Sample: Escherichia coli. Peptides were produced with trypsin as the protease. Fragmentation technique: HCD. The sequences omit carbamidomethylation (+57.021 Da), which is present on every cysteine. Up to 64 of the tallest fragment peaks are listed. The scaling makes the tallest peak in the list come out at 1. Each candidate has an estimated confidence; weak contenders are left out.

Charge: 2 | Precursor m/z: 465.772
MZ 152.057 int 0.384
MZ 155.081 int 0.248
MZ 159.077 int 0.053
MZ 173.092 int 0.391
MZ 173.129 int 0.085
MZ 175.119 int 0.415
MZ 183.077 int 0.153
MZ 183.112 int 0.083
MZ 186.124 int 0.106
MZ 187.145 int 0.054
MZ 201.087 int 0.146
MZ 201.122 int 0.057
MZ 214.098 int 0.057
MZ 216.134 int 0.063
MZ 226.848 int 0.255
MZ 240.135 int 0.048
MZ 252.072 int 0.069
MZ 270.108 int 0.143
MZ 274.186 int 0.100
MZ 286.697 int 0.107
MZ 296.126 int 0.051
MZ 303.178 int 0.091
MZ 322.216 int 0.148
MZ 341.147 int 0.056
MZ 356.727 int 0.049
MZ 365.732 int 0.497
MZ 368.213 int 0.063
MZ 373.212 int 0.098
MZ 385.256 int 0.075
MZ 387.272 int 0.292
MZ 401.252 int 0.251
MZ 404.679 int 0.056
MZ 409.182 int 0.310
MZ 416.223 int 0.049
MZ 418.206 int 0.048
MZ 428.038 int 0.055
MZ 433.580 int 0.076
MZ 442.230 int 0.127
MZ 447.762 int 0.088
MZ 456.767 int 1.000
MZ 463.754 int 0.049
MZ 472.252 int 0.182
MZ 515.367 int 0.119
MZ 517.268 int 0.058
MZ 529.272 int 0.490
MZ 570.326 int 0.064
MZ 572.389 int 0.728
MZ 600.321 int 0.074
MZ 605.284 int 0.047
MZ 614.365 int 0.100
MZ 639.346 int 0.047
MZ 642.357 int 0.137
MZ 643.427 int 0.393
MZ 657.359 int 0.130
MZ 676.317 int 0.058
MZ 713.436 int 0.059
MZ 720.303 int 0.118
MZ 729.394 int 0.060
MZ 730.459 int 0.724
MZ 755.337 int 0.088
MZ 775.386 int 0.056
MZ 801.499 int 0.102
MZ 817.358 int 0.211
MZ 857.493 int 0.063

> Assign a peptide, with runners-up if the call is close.
EASAGKLVR
Chance of being right: 99%
Runners-up: none in contention

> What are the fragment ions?
456.767 prec-H2O^2+
572.389 y5
730.459 y7
365.732 y7^2+
175.119 y1
643.427 y6
173.092 a2
387.272 y3
401.252 y8^2+
183.077 b2-H2O
322.216 y6^2+
201.087 b2
270.108 b3-H2O
657.359 b7
515.367 y4
286.697 y5^2+
186.124 internal-GK
801.499 y8
274.186 y2
713.436 y7-NH3
341.147 b4-H2O
159.077 internal-AS
356.727 y7-H2O^2+
639.346 b7-H2O

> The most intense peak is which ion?
That's prec-H2O^2+ at m/z 456.767, in other words the whole peptide after loss of water.